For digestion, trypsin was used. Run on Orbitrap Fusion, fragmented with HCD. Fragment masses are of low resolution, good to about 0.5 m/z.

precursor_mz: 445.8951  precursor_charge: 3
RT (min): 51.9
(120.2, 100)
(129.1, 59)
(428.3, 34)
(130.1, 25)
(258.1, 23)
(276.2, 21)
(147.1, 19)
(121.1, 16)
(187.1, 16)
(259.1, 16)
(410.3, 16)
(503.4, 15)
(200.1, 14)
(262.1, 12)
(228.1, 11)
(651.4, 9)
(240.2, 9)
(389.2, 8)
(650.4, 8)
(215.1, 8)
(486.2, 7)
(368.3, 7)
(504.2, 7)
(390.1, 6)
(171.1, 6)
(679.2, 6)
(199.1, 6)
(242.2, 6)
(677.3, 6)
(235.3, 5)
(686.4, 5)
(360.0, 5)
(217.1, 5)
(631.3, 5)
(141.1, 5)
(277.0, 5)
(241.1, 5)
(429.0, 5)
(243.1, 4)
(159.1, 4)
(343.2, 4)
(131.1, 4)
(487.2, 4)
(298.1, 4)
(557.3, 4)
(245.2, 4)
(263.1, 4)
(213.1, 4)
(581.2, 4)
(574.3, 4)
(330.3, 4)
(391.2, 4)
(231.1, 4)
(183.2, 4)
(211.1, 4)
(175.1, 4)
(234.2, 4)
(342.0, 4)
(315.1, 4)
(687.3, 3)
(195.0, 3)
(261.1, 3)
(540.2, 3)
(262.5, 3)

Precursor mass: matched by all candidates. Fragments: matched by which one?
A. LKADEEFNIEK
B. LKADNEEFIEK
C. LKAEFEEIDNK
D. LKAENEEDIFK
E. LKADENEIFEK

A (LKADEEFNIEK).

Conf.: 0.99
Annotated peaks: imm. F 120.2, y1-H2O 129.1, y1 147.1, b2 242.2, y2-H2O 258.1, y2 276.2, y3 389.2, b4-H2O 410.3, b4 428.3, y4 503.4, y4 M+1 504.2, b5 557.3, y5 650.4, b6 686.4